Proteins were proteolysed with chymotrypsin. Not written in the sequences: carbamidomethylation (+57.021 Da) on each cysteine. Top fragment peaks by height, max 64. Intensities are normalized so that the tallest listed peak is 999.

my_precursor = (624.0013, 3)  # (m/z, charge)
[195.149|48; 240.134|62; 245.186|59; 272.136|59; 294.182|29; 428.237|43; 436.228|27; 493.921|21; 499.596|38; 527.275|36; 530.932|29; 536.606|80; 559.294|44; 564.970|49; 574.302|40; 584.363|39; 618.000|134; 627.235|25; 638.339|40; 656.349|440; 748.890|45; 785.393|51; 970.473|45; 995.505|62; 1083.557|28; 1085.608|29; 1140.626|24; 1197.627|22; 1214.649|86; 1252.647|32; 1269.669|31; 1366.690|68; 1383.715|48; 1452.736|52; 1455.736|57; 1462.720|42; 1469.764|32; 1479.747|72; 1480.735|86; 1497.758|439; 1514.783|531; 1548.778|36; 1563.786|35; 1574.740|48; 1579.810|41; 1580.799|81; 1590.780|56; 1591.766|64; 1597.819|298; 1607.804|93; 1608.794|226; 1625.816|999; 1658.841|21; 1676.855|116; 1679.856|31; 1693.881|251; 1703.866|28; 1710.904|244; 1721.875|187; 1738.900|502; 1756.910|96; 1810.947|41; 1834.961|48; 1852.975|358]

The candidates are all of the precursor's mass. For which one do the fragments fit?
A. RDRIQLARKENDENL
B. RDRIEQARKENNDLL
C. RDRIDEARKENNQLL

C, sequence RDRIDEARKENNQLL.

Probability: 0.99
Peaks accounted for: y2+ 245.186, b2+ 272.136, b3+ 428.237, parent-H2O+++ 618.000, b5-H2O+ 638.339, b5+ 656.349, b6+ 785.393, b8-NH3+ 995.505, y9+ 1085.608, b9+ 1140.626, y10-NH3+ 1197.627, y10+ 1214.649, b10-NH3+ 1252.647, b10+ 1269.669, b11-NH3+ 1366.690, b11+ 1383.715, a12+ 1469.764, b12-H2O+ 1479.747, b12-NH3+ 1480.735, b12+ 1497.758, a13+ 1597.819, b13-H2O+ 1607.804, b13-NH3+ 1608.794, b13+ 1625.816, a14+ 1710.904, b14-NH3+ 1721.875, b14+ 1738.900